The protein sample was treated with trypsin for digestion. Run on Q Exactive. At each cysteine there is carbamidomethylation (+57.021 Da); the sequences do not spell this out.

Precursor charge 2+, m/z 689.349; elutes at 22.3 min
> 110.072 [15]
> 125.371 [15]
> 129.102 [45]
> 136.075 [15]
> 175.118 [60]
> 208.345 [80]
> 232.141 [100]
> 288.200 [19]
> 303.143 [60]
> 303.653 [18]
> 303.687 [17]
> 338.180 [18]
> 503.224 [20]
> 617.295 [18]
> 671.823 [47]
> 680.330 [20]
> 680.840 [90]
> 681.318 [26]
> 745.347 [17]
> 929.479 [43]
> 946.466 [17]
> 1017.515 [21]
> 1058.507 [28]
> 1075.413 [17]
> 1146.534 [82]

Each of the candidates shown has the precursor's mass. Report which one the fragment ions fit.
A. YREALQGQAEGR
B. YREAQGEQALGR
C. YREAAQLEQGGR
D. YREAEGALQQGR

The answer is YREALQGQAEGR, option A. A count of matched b and y ions gives 9 for A, 5 for B, 5 for C and 5 for D.

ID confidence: 99%
Ion assignments:
232.141	y2
680.840	parent-17^2
1146.534	b10
175.118	y1
303.143	b2-17
929.479	y9
1058.507	y10
1017.515	b9
503.224	b4-17
680.330	parent-18^2
617.295	y6
745.347	y7
946.466	b8
136.075	imm(Y)